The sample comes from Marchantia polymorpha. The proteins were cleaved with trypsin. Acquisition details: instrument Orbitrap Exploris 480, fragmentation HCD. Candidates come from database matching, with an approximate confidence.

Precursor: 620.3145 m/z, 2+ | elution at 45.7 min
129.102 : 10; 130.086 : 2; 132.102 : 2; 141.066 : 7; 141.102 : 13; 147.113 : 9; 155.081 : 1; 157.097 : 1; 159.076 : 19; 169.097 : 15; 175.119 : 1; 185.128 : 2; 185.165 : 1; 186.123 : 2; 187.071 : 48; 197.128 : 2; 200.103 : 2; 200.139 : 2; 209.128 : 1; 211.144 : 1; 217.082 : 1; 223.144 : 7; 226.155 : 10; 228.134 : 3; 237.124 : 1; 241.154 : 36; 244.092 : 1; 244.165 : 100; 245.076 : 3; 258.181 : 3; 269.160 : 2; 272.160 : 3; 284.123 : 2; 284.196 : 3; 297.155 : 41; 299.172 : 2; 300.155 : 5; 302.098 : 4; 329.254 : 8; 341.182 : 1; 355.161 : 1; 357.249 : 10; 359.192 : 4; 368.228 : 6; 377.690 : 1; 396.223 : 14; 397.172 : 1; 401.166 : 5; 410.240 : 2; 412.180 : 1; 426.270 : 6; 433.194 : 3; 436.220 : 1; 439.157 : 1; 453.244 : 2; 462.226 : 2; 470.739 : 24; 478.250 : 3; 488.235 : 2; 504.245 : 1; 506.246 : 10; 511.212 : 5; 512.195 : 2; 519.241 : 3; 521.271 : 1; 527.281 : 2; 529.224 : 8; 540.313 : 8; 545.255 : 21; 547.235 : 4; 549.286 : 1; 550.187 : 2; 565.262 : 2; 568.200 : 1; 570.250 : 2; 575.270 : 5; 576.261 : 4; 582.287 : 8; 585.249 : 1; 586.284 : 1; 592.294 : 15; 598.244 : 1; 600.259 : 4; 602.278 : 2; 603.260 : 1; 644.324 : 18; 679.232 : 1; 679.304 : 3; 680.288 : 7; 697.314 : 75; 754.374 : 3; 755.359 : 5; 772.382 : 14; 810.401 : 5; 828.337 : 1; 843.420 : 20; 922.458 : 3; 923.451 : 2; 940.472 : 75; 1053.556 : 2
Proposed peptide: GEIPAQVGEDPK, 0.99
PTMs: none
Precursor mass error: +0.1 ppm
Bonds covered: 10 of 11
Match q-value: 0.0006
Precursor neutral mass: 1238.614 Da
Residues the ladder does not order: G1-E2
Annotated peaks:
ion	m/z
y(2)	244.165
y(9)	940.472
b(2)	187.071
internal PAQ	297.155
y(9)++	470.739
y(5)	545.255
y(8)	843.420
a(2)	159.076
y(6)	644.324
internal PA	169.097
y(7)	772.382
internal PAQV	396.223
internal PA-CO	141.102
y(1)-H2O	129.102
y(2)-H2O	226.155
y(1)	147.113
internal PAQVGE	582.287
b(3)	300.155
y(7)-NH3	755.359
internal VGED	401.166
y(3)	359.192
internal GED	302.098
a(3)	272.160
internal ED	245.076
y(9)-H2O	922.458
internal QV	228.134
y(7)-H2O	754.374
internal AQ	200.103
internal PAQVG	453.244
y(1)-NH3	130.086
y(10)	1053.556
y(4)	488.235
internal QV-CO	200.139
y(9)-NH3++	462.226
internal IPAQ	410.240
y(9)-NH3	923.451
y(10)++	527.281
internal AQV	299.172
internal VG	157.097
y(3)-H2O	341.182
y(7)-H2O++	377.690
internal ED-CO	217.082
internal IP	211.144